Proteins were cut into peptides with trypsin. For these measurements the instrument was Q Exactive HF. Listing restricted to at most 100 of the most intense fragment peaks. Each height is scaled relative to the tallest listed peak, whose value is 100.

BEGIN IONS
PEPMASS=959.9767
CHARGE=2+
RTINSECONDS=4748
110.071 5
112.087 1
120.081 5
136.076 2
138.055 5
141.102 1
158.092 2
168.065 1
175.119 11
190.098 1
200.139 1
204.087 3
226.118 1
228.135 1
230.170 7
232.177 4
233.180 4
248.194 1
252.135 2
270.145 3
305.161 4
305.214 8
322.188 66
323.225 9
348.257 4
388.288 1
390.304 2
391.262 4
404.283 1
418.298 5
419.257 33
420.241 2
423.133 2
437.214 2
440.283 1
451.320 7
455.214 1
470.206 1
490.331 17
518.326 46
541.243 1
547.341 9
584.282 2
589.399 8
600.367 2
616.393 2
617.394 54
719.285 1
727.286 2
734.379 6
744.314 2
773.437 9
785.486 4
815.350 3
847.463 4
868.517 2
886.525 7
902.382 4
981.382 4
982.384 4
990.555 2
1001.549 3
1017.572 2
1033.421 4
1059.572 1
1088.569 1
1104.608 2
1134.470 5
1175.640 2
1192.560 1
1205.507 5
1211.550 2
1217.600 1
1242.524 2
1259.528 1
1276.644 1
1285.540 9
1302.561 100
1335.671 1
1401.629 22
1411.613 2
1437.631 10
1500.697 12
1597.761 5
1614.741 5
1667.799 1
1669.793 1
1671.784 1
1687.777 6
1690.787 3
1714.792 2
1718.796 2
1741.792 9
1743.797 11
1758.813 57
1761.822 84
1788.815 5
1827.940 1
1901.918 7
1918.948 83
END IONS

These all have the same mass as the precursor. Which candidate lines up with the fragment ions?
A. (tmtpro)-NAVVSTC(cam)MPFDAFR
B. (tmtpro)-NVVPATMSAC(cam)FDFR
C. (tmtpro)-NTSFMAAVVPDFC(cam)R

B. Matched fragment ions of the b and y series: 5 for A, 23 for B and 3 for C.

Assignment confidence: almost certain, 99%
What each peak is: imm R-NH3 at 112.09; imm F at 120.08; y1-NH3 at 158.09; y1 at 175.12; internal PAT-H2O at 252.14; internal PAT at 270.15; y2-NH3 at 305.16; whole tag at 305.21; y2 at 322.19; a1 at 391.26; b1 at 419.26; internal C(cam)FD at 423.13; y3 at 437.21; a2 at 490.33; b2 at 518.33; y4 at 584.28; a3 at 589.40; b3-NH3 at 600.37; b3 at 617.39; y5-NH3 at 727.29; y5 at 744.31; b5 at 785.49; y6 at 815.35; b6-H2O at 868.52; b6 at 886.53; y7 at 902.38; b7 at 1017.57; y8 at 1033.42; b8 at 1104.61; y9 at 1134.47; b9 at 1175.64; y10 at 1205.51; y11-NH3 at 1285.54; y11 at 1302.56; b10 at 1335.67; y12 at 1401.63; y13 at 1500.70; b12 at 1597.76; parent at 1918.95